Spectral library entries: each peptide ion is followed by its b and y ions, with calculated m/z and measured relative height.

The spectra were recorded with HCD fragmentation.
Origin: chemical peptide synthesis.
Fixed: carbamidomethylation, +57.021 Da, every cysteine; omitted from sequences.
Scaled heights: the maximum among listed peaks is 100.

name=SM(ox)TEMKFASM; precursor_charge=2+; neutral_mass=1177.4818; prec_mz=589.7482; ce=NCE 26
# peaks
150.06: 34 y1
235.07: 67 b2
237.09: 67 y2
308.13: 5 y3
336.12: 11 b3
455.20: 5 y4
465.16: 11 b4
471.71: 4 b8^2
515.22: 5 b9^2
583.29: 17 y5
596.21: 8 b5
714.33: 33 y6
843.37: 27 y7
871.37: 12 b7
942.41: 48 b8
944.42: 100 y8
1029.44: 19 b9

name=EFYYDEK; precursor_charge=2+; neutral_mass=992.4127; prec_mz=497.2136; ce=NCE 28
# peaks
147.11: 11 y1
276.16: 42 y2
277.12: 7 b2
359.16: 29 y5^2
391.18: 56 y3
432.69: 3 y6^2
554.25: 100 y4
717.31: 78 y5
864.38: 4 y6

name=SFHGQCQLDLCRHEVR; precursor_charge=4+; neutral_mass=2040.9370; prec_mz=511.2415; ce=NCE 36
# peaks
175.12: 37 y1
270.65: 2 y4^2
274.19: 57 y2
279.13: 15 b5^2
286.15: 2 y6^3
323.84: 2 y7^3
348.70: 3 y5^2
359.14: 7 b6^2
372.17: 19 b3
403.23: 3 y3
428.71: 13 y6^2
429.19: 10 b4
485.26: 73 y7^2
540.29: 17 y4
542.77: 100 y8^2
557.25: 26 b5
599.31: 66 y9^2
603.29: 3 y14^3
663.34: 17 y10^2
717.28: 8 b6
743.36: 6 y11^2
835.90: 3 y13^2
845.34: 7 b7

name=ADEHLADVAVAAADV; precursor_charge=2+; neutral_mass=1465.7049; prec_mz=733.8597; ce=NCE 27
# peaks
118.09: 7 y1
187.07: 11 b2
233.11: 32 y2
304.15: 15 y3
375.19: 9 y4
426.20: 4 b8^2
446.22: 13 y5
453.17: 2 b4
461.72: 28 b9^2
511.25: 88 b10^2
545.29: 3 y6
546.77: 100 b11^2
566.26: 7 b5
582.29: 32 b12^2
616.33: 2 y7
617.81: 4 b13^2
637.29: 6 b6
675.32: 2 b14^2
752.32: 9 b7
851.39: 22 b8
922.43: 61 b9
1021.49: 41 b10
1092.53: 22 b11
1163.57: 12 b12
1234.61: 5 b13
1349.63: 3 b14

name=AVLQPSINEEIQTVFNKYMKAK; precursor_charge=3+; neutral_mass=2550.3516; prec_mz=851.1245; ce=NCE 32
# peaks
147.11: 8 y1
171.11: 58 b2
218.15: 9 y2
284.20: 24 b3
346.24: 7 y3
477.29: 12 y4
640.35: 12 y5
768.44: 6 y6
800.43: 6 y13^2
882.49: 11 y7
921.97: 14 y15^2
978.52: 10 y16^2
1022.03: 9 y17^2
1029.56: 16 y8
1070.56: 100 y18^2
1229.67: 15 y10
1322.70: 6 b12
1357.73: 15 y11
1470.81: 8 y12
1599.86: 5 y13

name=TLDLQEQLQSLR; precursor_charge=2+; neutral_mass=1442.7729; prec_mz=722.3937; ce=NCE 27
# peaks
175.12: 17 y1
215.14: 36 b2
288.20: 7 y2
330.17: 90 b3
375.24: 48 y3
443.25: 18 b4
501.27: 7 y8^2
503.29: 41 y4
557.81: 7 y9^2
571.31: 13 b5
615.33: 7 y10^2
616.38: 36 y5
671.87: 1 y11^2
700.35: 10 b6
744.44: 44 y6
828.41: 6 b7
873.48: 100 y7
941.49: 8 b8
1001.54: 88 y8
1069.55: 6 b9
1114.62: 29 y9
1229.65: 74 y10

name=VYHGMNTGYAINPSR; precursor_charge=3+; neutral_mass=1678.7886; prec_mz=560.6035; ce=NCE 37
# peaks
175.12: 27 y1
180.11: 7 y3^2
262.15: 6 y2
293.67: 2 y5^2
359.20: 72 y3
400.20: 18 b3
430.69: 3 b8^2
457.22: 19 b4
473.25: 100 y4
586.33: 77 y5
588.26: 10 b5
657.37: 89 y6
702.30: 15 b6
803.35: 5 b7
820.43: 26 y7
860.37: 40 b8
877.45: 14 y8
1023.44: 17 b9
1094.47: 12 b10

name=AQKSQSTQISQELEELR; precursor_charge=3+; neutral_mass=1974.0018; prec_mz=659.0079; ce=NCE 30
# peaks
175.12: 13 y1
200.10: 22 b2
288.20: 23 y2
328.20: 4 b3
330.19: 4 y5^2
366.19: 5 b7^2
415.23: 4 b4
417.25: 20 y3
430.22: 18 b8^2
458.74: 3 y7^2
486.76: 6 b9^2
502.26: 4 y8^2
530.28: 5 b10^2
543.29: 10 b5
546.29: 42 y4
558.80: 2 y9^2
594.30: 2 b11^2
630.32: 8 b6
659.37: 95 y5
715.37: 1 b13^2
731.37: 10 b7
788.41: 62 y6
824.41: 5 y14^2
859.43: 38 b8
888.46: 10 y15^2
916.47: 43 y7
972.51: 9 b9
1003.51: 100 y8
1059.54: 4 b10
1116.59: 25 y9
1187.60: 2 b11
1244.65: 4 y10